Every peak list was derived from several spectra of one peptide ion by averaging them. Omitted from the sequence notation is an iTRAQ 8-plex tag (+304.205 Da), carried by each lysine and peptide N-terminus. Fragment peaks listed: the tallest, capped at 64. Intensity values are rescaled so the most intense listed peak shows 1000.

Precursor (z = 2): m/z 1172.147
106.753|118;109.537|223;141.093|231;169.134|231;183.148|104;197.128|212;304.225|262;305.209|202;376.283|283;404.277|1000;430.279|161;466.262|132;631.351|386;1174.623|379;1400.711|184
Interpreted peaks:
430.279 y4
631.351 y6 +SN
1174.623 y11
1400.711 y13 +PE
404.277 b1 +V
376.283 a1
169.134 internal-PV-CO
197.128 internal-PV
305.209 cleaved tag
Top hit: VPVLETPEGPIFESNAIAR (90%)
Modified residues: only the fixed ones
Elemental formula: C99[13C]7H171N26[15N]O32
Matched intensity: 74%
Bonds covered: 5 of 18
Order not fixed by the main ion series: P2-T6, P7-E8, G9-E13, S14-N15, A16-R19

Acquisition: Taxon: Arabidopsis thaliana. Fragmentation | HCD.